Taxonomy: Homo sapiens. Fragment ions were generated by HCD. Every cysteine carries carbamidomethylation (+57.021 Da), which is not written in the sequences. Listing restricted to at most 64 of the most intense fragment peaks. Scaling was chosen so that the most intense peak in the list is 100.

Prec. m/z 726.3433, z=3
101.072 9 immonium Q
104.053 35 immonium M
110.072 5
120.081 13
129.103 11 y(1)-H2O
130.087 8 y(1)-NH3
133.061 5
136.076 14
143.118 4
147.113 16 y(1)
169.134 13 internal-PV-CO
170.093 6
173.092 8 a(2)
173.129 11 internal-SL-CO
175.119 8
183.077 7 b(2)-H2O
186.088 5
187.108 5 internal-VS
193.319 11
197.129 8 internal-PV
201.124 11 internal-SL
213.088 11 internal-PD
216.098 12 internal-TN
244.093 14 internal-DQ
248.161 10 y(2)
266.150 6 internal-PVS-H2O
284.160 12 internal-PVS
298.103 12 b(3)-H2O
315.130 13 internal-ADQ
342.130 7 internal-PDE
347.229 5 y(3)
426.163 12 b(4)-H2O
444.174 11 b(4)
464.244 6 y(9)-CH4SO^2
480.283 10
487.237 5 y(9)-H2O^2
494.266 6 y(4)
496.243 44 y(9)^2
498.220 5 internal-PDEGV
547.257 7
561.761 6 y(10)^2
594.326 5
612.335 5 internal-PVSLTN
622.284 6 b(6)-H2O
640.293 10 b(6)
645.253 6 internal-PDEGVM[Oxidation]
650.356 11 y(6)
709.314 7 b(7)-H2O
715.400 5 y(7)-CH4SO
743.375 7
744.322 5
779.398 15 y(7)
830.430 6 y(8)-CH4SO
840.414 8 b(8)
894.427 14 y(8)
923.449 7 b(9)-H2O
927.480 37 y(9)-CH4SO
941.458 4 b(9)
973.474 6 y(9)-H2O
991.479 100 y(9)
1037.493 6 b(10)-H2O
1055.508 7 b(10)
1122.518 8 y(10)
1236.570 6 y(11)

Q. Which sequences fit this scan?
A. EADQPVSLTNMPDEGVM[Oxidation]VTK
How sure: 99%

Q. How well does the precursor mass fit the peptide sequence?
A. The error is +2.4 ppm relative to the theoretical m/z of 726.3415.